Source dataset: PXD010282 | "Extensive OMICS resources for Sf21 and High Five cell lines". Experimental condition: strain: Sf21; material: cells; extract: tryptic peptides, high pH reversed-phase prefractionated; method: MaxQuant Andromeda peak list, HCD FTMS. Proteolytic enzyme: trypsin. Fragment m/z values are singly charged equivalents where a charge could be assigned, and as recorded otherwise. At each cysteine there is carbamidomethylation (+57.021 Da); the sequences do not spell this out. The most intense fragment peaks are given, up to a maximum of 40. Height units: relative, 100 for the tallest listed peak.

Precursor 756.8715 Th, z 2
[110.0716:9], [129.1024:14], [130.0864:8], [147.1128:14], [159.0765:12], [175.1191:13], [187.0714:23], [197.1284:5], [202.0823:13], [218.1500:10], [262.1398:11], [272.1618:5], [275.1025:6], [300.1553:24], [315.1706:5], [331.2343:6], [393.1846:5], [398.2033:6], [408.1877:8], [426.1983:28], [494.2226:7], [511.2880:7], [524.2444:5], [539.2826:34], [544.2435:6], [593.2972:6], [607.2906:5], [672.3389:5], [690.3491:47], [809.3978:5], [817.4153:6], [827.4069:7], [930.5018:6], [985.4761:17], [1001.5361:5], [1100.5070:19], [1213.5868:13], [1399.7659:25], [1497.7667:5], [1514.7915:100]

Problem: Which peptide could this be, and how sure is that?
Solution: DAILDGTHPVTMDK 99%

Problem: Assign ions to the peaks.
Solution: 110.0716 immonium H, 129.1024 y1-H2O+, 130.0864 y1-NH3+, 147.1128 y1+, 159.0765 a2+, 187.0714 b2+, 197.1284 internal PV, 262.1398 y2+, 272.1618 a3+, 300.1553 b3+, 393.1846 y3+, 494.2226 y4+, 544.2435 internal PVTMD, 593.2972 y5+, 672.3389 y6-H2O+, 690.3491 y6+, 809.3978 y7-H2O+, 827.4069 y7+, 985.4761 y9+, 1100.5070 y10+, 1213.5868 y11+

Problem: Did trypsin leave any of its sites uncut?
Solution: None present.

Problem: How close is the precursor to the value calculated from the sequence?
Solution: Against the calculated m/z of 756.8718, the error is -0.4 ppm.